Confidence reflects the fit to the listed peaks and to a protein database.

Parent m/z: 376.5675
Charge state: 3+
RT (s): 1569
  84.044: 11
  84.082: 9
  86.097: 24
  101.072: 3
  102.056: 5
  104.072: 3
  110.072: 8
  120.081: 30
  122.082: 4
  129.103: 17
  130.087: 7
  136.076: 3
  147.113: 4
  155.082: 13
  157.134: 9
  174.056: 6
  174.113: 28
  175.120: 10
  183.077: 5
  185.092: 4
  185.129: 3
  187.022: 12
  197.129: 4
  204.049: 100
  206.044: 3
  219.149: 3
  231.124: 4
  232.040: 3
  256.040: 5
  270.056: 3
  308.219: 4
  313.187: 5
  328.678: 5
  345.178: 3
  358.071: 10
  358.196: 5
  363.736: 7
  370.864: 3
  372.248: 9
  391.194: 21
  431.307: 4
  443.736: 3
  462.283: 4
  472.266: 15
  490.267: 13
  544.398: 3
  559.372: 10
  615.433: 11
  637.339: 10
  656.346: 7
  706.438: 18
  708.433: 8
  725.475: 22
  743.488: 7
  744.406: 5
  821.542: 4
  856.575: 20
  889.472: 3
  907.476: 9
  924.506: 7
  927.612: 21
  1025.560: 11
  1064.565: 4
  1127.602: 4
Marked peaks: 84.044 (imm. E-H2O) | 84.082 (imm. K-NH3) | 86.097 (imm. L/I) | 101.072 (imm. Q) | 102.056 (a1) | 129.103 (y1-H2O) | 130.087 (y1-NH3) | 147.113 (y1) | 183.077 (b2-H2O) | 308.219 (y5++) | 313.187 (ALQ internal) | 363.736 (y6-NH3++) | 372.248 (y6++) | 431.307 (y3) | 544.398 (y4) | 615.433 (y5) | 743.488 (y6) | 856.575 (y7) | 927.612 (y8)
Best match: EAALQAIRKK - 0.99
Theoretical neutral mass: 1126.6822 Da; Error: -1.4 ppm; Matched intensity: 28%; Bonds covered: 7 of 9; Protein: Transitional endoplasmic reticulum ATPase (VCP, P55072); Location: 417-426; Organism: Homo sapiens; Observed mass: 1126.681 Da; Stretches of unproven order: E1-A2, R8-K9

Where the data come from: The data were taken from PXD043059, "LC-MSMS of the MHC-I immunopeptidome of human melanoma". Organism: Homo sapiens. Sample conditions: extract: MHC class I immunoprecipitated peptides. Proteolytic digestion was not part of the sample preparation. Instrument of acquisition: orbitrap.